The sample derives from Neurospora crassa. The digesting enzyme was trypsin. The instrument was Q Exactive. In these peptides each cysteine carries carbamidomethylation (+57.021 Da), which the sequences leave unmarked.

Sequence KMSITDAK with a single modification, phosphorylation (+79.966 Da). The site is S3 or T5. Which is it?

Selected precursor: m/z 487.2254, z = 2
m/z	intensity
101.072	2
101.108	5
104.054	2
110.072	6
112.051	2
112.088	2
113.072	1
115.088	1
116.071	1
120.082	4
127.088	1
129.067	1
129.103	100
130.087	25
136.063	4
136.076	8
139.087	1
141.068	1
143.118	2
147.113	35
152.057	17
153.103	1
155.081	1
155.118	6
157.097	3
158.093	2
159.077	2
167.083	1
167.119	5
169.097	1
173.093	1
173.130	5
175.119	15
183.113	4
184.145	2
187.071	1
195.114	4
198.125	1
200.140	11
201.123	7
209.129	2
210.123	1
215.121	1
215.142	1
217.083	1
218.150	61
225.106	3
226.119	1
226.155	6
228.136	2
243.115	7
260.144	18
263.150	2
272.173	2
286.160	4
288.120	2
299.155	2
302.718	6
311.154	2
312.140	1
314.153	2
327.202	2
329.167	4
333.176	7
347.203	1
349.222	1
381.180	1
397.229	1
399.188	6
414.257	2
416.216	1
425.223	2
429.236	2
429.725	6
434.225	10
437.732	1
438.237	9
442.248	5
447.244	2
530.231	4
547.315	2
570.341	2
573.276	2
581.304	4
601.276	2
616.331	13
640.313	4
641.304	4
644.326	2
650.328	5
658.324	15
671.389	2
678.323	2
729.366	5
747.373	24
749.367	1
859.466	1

Modification at S3 explains y4 at 434.225 and y5 at 547.315; modification at T5 does not. The site of modification is S3; the peptide is KMS(ph)ITDAK.

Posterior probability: 0.99
Assignments:
101.108: a1
104.054: imm(M)
129.103: y1-H2O
130.087: y1-NH3
147.113: y1
159.077: int(DA-CO)
187.071: int(DA)
200.140: y2-H2O
201.123: y2-NH3
217.083: int(TD)
218.150: y2
243.115: b2-NH3
260.144: b2
288.120: int(TDA)
312.140: b5-H2O 2+
329.167: b3-H3PO4
333.176: y3
416.216: y4-H2O
434.225: y4
438.237: prec-H3PO4 2+
442.248: b4-H3PO4
547.315: y5
616.331: y6-H3PO4
658.324: b6-H3PO4
729.366: b7-H3PO4
747.373: y7-H3PO4